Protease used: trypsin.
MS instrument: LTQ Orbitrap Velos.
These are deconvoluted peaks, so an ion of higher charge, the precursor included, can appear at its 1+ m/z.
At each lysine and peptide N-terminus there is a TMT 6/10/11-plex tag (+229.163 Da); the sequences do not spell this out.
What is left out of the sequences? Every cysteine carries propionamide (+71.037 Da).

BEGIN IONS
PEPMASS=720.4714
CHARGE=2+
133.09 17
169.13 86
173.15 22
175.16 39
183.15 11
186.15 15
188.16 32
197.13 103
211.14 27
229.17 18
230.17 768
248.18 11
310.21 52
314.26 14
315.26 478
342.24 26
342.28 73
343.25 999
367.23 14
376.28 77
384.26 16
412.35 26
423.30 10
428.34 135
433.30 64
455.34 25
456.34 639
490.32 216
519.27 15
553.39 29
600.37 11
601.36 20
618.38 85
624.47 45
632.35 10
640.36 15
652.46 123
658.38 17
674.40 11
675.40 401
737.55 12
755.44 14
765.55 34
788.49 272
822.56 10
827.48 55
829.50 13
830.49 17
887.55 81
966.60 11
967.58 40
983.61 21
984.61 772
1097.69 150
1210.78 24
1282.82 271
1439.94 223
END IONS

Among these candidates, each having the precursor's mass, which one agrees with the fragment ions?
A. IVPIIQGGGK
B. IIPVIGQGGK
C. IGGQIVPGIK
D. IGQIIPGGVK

B fits best. In terms of matched b and y ions, the counts are 9 for A, 15 for B, 3 for C and 3 for D.

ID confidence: 99%
Fragment annotation:
m/z 169.13: internal PV-CO
m/z 183.15: internal IP-CO
m/z 197.13: internal PV
m/z 211.14: internal IP
m/z 230.17: cleaved tag
m/z 310.21: internal IPV
m/z 315.26: a1
m/z 343.25: b1
m/z 367.23: internal PVIG
m/z 376.28: y1
m/z 428.34: a2
m/z 433.30: y2
m/z 456.34: b2
m/z 490.32: y3
m/z 553.39: b3
m/z 601.36: y4-NH3
m/z 618.38: y4
m/z 624.47: a4
m/z 652.46: b4
m/z 658.38: y5-NH3
m/z 675.40: y5
m/z 737.55: a5
m/z 765.55: b5
m/z 788.49: y6
m/z 822.56: b6
m/z 887.55: y7
m/z 967.58: y8-NH3
m/z 984.61: y8
m/z 1097.69: y9
m/z 1439.94: prec